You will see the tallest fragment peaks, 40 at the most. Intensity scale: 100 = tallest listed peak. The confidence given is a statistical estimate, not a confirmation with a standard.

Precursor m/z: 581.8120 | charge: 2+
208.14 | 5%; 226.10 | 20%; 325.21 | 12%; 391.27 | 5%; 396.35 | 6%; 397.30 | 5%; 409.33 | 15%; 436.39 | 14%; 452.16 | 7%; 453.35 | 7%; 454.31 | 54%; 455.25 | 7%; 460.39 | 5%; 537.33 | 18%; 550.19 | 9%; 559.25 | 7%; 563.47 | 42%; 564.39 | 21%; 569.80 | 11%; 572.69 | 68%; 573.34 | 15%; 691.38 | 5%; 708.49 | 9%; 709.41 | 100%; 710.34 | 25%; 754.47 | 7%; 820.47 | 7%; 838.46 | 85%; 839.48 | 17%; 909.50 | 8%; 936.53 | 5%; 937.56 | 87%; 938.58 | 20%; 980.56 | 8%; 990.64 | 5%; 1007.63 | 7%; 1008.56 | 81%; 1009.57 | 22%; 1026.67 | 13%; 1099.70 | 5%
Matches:
  R[Label:13C(6)15N(4)]IEQGDEVAK[Label:13C(6)15N(2)] | almost certain, 99%
Mods: a heavy SILAC label on R1 and a heavy SILAC label on K10; Precursor mass error: -1.2 ppm; Share of listed intensity explained: 80%; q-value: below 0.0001; Neutral mass: 1161.609 Da
Interpreted peaks: 208.14 y2-H2O, 226.10 y2, 325.21 y3, 391.27 b3-H2O, 409.33 b3, 436.39 y4-H2O, 454.31 y4, 455.25 y4 isotope, 537.33 b4, 572.69 precursor-H2O++, 691.38 b6-H2O, 709.41 b6, 710.34 b6 isotope, 754.47 y7, 820.47 b7-H2O, 838.46 b7, 839.48 b7 isotope, 909.50 a8, 937.56 b8, 938.58 b8 isotope, 980.56 a9, 990.64 b9-H2O, 1008.56 b9, 1009.57 b9 isotope

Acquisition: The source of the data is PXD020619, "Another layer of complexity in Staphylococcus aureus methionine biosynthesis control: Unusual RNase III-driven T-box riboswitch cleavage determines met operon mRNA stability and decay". The origin of the sample is Staphylococcus aureus subsp. aureus str. Newman. Experimental condition: strain: Newman; material: cells; medium: chemically defined medium without methionine; treatment: methionine addition after methionine deprivation; dose: 10 mM methionine. Proteins were cut into peptides with trypsin. Fragments were measured at unit resolution, so match them within 0.5 m/z.